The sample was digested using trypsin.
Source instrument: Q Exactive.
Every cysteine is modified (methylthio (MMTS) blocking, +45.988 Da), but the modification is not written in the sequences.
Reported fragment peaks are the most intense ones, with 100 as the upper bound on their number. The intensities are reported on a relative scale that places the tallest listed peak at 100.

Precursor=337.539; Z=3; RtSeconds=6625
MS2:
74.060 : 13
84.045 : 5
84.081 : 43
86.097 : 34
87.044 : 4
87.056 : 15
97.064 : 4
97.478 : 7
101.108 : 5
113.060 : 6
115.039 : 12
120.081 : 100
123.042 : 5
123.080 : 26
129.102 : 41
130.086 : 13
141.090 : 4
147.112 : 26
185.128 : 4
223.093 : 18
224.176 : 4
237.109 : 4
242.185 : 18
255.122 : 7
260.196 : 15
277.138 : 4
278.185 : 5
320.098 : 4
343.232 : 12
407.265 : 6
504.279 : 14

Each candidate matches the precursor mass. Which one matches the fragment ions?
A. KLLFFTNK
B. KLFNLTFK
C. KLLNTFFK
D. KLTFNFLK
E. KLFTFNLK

Answer: D
Matched b and y ions per candidate: 3 for A, 3 for B, 3 for C, 6 for D and 4 for E.

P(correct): 0.98
Annotated peaks:
ion	m/z
y1++	74.060
immonium K-NH3	84.081
immonium L/I	86.097
immonium N	87.056
a1	101.108
immonium F	120.081
y1-H2O	129.102
y1-NH3	130.086
y1	147.112
b2-H2O	224.176
b2	242.185
y2	260.196
b3	343.232
y3	407.265
y4-NH3	504.279